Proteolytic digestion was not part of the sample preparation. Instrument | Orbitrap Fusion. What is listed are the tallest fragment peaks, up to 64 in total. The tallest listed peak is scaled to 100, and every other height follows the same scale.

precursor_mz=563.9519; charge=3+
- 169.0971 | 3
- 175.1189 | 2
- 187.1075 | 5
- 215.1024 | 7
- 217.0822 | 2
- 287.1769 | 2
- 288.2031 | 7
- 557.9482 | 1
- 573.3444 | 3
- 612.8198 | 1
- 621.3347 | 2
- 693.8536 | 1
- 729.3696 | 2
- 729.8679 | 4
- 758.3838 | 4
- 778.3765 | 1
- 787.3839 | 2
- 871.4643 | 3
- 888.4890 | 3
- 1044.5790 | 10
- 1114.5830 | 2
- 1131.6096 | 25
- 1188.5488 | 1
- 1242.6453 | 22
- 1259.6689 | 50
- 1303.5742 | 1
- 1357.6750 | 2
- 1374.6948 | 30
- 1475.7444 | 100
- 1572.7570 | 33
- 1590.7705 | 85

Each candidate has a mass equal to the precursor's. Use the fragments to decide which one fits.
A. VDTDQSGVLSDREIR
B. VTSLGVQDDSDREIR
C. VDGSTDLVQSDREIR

A

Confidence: 0.99
Annotation:
- 175.12: y1
- 187.11: a2
- 215.10: b2
- 217.08: int DT
- 287.18: y4^2
- 288.20: y2
- 557.95: prec-18^3
- 573.34: y4
- 621.33: y11-18^2
- 729.37: y13-18^2
- 729.87: y13-17^2
- 758.38: y6-17
- 871.46: y7-17
- 888.49: y7
- 1044.58: y9
- 1114.58: y10-17
- 1131.61: y10
- 1242.65: y11-17
- 1259.67: y11
- 1357.68: y12-17
- 1374.69: y12
- 1475.74: y13
- 1572.76: y14-18
- 1590.77: y14